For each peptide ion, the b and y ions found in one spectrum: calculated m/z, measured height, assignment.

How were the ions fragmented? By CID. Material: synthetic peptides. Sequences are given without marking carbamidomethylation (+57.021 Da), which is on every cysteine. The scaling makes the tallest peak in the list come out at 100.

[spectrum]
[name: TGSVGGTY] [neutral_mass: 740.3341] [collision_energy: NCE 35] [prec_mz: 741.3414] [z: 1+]
Ion m/z      rel_int [%]  label
======================================
640.294      7            y7
583.272      50           y6
560.267      100          b7
496.240      87           y5
459.220      17           b6
402.198      27           b5
397.172      27           y4
345.177      23           b4
340.150      10           y3
283.129      10           y2
246.108      7            b3

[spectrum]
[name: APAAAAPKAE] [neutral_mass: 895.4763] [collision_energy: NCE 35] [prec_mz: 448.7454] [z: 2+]
Ion m/z      rel_int [%]  label
======================================
749.430      8            b9
728.394      47           y8
678.393      7            b8
657.357      46           y7
586.320      100          y6
550.298      2            b7
515.282      68           y5
453.246      4            b6
444.245      9            y4
413.227      89           y9 2+
382.208      58           b5
375.219      6            b9 2+
364.701      6            y8 2+
347.193      6            y3
339.700      3            b8 2+
329.182      3            y7 2+
311.171      57           b4
293.663      2            y6 2+
240.134      48           b3
219.098      6            y2
169.097      27           b2
148.060      3            y1

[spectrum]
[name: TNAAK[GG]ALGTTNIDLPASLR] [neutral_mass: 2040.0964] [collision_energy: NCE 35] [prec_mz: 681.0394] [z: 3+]
Ion m/z      rel_int [%]  label
======================================
1498.786     1            b14
1385.702     1            b13
1257.680     1            y12
1157.591     3            b11
1099.611     2            y10
1043.548     5            b10
998.563      11           y9
970.532      1            y18 2+
942.500      6            b9
913.510      14           y17 2+
884.520      17           y8
877.992      12           y16 2+
877.458      1            b17 2+
842.473      23           y15 2+
841.453      10           b8
833.942      4            b16 2+
798.423      2            b15 2+
784.431      27           b7
771.436      98           y7
749.897      18           b14 2+
721.404      8            y14 2+
693.355      8            b13 2+
685.886      1            y13 2+
671.347      12           b6
656.409      22           y6
635.841      41           b12 2+
629.344      11           y12 2+
600.310      17           b5
579.299      16           b11 2+
550.309      6            y10 2+
543.325      100          y5
522.278      4            b10 2+
499.785      5            y9 2+
471.754      4            b9 2+
446.272      5            y4
442.764      2            y8 2+
375.235      4            y3
358.172      5            b4
328.708      2            y6 2+
288.203      2            y2
287.135      6            b3
272.166      10           y5 2+
216.098      4            b2

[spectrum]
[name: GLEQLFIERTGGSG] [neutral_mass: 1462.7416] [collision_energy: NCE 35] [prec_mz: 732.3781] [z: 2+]
Ion m/z      rel_int [%]  label
======================================
1301.685     4            b12
1293.643     2            y12
1244.663     14           b11
1187.642     21           b10
1164.601     8            y11
1086.594     53           b9
1036.542     24           y10
930.493      39           b8
923.458      100          y9
801.451      55           b7
776.390      57           y8
703.867      13           y13 2+
694.862      80           b13 2+
688.366      46           b6
663.306      96           y7
651.346      28           b12 2+
647.325      22           y12 2+
622.835      11           b11 2+
594.325      7            b10 2+
582.804      7            y11 2+
543.801      6            b9 2+
541.298      31           b5
534.263      61           y6
518.775      3            y10 2+
428.214      8            b4
378.162      18           y5
332.156      1            y7 2+
300.155      4            b3
277.114      2            y4
220.093      1            y3

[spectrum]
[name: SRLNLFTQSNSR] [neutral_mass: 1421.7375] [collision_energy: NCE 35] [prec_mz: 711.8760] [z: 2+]
Ion m/z      rel_int [%]  label
======================================
1248.633     22           b11
1179.612     69           y10
1161.601     29           b10
1066.528     44           y9
1047.558     16           b9
960.526      40           b8
952.485      42           y8
839.401      100          y7
832.468      24           b7
731.420      44           b6
692.332      82           y6
668.360      24           y11 2+
624.820      4            b11 2+
591.284      29           y5
590.309      2            y10 2+
584.352      31           b5
581.304      11           b10 2+
533.767      2            y9 2+
524.283      4            b9 2+
471.267      20           b4
463.226      27           y4
416.737      2            b7 2+
376.194      9            y3
366.214      4            b6 2+
357.224      9            b3
262.151      7            y2
244.140      18           b2